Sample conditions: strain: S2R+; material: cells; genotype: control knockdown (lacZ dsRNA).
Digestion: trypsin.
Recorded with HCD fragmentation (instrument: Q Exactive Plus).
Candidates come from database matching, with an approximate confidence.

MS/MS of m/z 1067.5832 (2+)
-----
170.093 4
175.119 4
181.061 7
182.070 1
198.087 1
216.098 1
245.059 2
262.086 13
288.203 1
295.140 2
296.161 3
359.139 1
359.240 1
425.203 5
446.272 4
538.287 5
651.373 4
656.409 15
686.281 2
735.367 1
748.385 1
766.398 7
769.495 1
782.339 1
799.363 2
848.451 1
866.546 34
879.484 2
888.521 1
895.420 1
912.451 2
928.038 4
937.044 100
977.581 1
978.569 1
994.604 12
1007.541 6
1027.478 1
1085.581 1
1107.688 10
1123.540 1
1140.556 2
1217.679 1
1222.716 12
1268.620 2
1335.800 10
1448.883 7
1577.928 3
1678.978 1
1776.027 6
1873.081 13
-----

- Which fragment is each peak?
  * 175.12 = y1+ +R
* 288.20 = y2+ +L
* 359.24 = y3+ +A
* 446.27 = y4+ +S
* 656.41 = y6+ +PI
* 769.50 = y7+ +L
* 866.55 = y8+ +P
* 994.60 = y9+ +Q
* 1107.69 = y10+ +L
* 1222.72 = y11+ +D
* 1335.80 = y12+ +L
* 1448.88 = y13+ +L
* 1577.93 = y14+ +E
* 1678.98 = y15+ +T
* 1776.03 = y16+ +P
* 888.52 = y16++
* 1873.08 = y17+ +P
* 937.04 = y17++
* 262.09 = b2+ +NM[+15.9949]
* 359.14 = b3+ +P
* 686.28 = b6+ +PTE
* 799.36 = b7+ +L
* 912.45 = b8+ +L
* 1027.48 = b9+ +D
* 1140.56 = b10+ +L
* 1268.62 = b11+ +Q
* 977.58 = y9-NH3+
* 928.04 = y17-H2O++
* 198.09 = b2-CH4SO+
* 245.06 = b2-NH3+
* 295.14 = b3-CH4SO+
* 735.37 = b7-CH4SO+
* 782.34 = b7-NH3+
* 848.45 = b8-CH4SO+
* 895.42 = b8-NH3+
* 1123.54 = b10-NH3+
* 296.16 = int PPT
* 425.20 = int PPTE
* 538.29 = int PPTEL
* 651.37 = int PPTELL

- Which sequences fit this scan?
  {"NM[+15.9949]PPTELLDLQPLPISALR": "firm"}

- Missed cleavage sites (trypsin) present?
  Count: 0.

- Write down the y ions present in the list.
  y1, y2, y3, y4, y6, y7, y8, y9, y10, y11, y12, y13, y14, y15, y16 and y17.

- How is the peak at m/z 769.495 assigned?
  The peak at m/z 769.495 is y7+: the last 7 residues (LPISALR), charge 1+.

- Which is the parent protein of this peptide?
  U5 small nuclear ribonucleoprotein 200 kDa helicase (Brr2, Q9VUV9), residues 1295 to 1313.